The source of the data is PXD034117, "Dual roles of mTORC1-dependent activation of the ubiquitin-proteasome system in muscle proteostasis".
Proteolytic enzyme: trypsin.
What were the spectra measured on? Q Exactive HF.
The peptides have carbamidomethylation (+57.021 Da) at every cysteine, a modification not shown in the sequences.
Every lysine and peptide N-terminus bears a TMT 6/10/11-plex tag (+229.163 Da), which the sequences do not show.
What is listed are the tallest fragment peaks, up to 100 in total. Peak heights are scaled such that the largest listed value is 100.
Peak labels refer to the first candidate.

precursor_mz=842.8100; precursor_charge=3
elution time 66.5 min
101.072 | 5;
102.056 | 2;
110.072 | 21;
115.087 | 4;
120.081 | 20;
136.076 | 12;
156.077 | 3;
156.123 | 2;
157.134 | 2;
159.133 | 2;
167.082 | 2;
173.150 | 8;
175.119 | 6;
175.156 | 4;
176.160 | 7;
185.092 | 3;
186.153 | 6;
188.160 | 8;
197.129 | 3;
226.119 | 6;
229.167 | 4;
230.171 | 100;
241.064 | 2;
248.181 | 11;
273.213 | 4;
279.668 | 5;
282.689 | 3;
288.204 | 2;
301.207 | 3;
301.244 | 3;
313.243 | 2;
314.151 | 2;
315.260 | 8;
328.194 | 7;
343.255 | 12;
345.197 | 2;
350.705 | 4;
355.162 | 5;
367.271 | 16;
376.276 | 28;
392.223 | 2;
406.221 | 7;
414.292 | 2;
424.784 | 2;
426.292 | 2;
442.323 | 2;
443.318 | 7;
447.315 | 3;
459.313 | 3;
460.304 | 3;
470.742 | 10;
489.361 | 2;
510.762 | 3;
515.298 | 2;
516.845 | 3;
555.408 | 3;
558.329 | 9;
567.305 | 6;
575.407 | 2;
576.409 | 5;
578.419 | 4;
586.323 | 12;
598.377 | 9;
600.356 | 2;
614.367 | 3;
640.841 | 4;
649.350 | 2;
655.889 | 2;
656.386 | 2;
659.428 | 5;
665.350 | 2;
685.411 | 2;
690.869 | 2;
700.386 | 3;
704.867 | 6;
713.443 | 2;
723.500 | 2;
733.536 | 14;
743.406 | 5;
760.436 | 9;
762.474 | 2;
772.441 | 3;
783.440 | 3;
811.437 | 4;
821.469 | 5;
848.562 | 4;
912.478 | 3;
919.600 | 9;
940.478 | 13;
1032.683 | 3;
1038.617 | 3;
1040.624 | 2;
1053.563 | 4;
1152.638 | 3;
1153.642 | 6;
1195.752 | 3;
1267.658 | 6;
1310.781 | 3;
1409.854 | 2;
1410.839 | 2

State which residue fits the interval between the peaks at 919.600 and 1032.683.
They sit 113.083 apart, and that matches leucine or isoleucine (L/I) (residue mass 113.084).

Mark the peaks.
- y1 +K, 376.276
- y2 +K, 733.536
- y2++, 367.271
- y3 +D, 848.562
- y3++, 424.784
- y4 +A, 919.600
- y4++, 460.304
- y5 +I, 1032.683
- y5++, 516.845
- y6 +Y, 1195.752
- y6++, 598.377
- y7 +D, 1310.781
- y7++, 655.889
- y8 +V, 1409.854
- b1 +L, 343.255
- b2-CH4SO, 426.292
- b3-CH4SO, 586.323
- b5-CH4SO, 811.437
- b6-CH4SO, 940.478
- b7-CH4SO, 1053.563
- b9-CH4SO, 1267.658
- a1, 315.260
- precursor-CH4SO+++, 821.469
- int PQE, 355.162
- immonium Q, 101.072
- immonium E, 102.056
- immonium Y, 136.076
- intact tag, 230.171
- y7++ iso1, 656.386

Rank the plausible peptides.
LM[Oxidation]CPQEIVDYIADKK - 90%

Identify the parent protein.
Acyl carrier protein, mitochondrial (Ndufab1, Q9CR21), residues 138 to 152.

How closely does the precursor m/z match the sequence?
Calculation gives m/z 842.8020, hence an error of +9.5 ppm.